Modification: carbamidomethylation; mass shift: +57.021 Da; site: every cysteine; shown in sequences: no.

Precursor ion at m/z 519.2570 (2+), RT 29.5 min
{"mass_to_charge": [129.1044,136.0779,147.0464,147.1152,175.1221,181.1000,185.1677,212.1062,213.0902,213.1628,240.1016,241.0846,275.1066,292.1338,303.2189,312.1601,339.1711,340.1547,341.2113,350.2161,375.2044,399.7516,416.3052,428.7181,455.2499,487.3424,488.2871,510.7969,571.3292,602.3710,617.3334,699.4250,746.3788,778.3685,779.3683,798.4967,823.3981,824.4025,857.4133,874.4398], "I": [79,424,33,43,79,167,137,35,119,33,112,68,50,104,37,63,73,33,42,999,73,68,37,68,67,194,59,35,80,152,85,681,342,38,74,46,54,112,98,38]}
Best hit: YQEEIAER
Confidence: very strong
Other candidates: none close
Modifications: none
Calculated monoisotopic mass: 1036.4825 Da
Error: +16.3 ppm
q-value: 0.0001
Taxon: Brochothrix thermosphacta
Stretches of unproven order: A6-E7
Interpreted peaks:
mz,ion
136.0779,immonium Y
175.1221,y1
275.1066,b2-17
292.1338,b2
375.2044,y3
428.7181,y7-18^2+
488.2871,y4
617.3334,y5
746.3788,y6
857.4133,y7-17
874.4398,y7

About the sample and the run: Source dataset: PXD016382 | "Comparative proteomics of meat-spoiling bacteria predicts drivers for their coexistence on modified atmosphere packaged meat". Conditions of this sample: material: bacterial cells; medium: meat simulation medium; time: exponential growth phase. Protein cleavage by trypsin. Precursors were fragmented using HCD; instrument: Q Exactive HF-X.